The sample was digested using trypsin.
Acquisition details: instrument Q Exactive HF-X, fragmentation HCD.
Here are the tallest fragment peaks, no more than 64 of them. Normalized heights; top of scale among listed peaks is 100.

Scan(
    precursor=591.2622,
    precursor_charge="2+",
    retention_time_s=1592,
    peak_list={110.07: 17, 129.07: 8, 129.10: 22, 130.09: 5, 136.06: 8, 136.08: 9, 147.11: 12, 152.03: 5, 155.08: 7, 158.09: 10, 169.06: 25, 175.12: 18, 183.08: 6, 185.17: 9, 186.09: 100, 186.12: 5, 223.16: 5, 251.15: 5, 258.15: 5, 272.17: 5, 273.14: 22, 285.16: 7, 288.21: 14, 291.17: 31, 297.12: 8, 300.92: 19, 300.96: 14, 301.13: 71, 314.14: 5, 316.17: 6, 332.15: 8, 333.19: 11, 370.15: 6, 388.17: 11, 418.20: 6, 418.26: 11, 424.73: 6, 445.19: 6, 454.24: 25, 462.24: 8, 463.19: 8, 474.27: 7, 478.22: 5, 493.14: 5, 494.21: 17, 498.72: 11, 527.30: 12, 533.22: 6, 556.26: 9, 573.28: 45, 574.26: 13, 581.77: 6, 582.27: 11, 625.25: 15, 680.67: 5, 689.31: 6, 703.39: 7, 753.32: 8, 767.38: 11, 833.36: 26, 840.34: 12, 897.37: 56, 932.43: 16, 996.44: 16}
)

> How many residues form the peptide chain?
Peptide length = 11 residues.

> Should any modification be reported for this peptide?
Yes - oxidation on M9.

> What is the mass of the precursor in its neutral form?
Multiplying (m/z − 1.00728) by 2 gives a neutral mass of 1180.510 Da.

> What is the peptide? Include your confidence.
GQVGSQMGM[Oxidation]DR - 85% or GQVGSQM[Oxidation]GMDR - 15%

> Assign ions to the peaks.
{"y1 +R": 175.12, "y4 +GM[Oxidation]D": 494.21, "y5 +M": 625.25, "y6 +Q": 753.32, "y7 +S": 840.34, "y8 +G": 897.37, "y9 +V": 996.44, "y9++": 498.72, "b2 +GQ": 186.09, "b3 +V": 285.16, "y6-CH4SO": 689.31, "y8-CH4SO": 833.36, "y9-CH4SO": 932.43, "b2-NH3": 169.06, "a2": 158.09, "p-H2O++": 582.27}

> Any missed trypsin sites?
There are none.

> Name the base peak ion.
m/z 186.09: b2, the first 2 residues (GQ), charge 1+.

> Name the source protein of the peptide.
Uridylate kinase (pyrH, A0AAW9JWX0, Carnobacterium maltaromaticum), residues 60 to 70.

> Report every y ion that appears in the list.
y1, y4, y5, y6, y7, y8 and y9.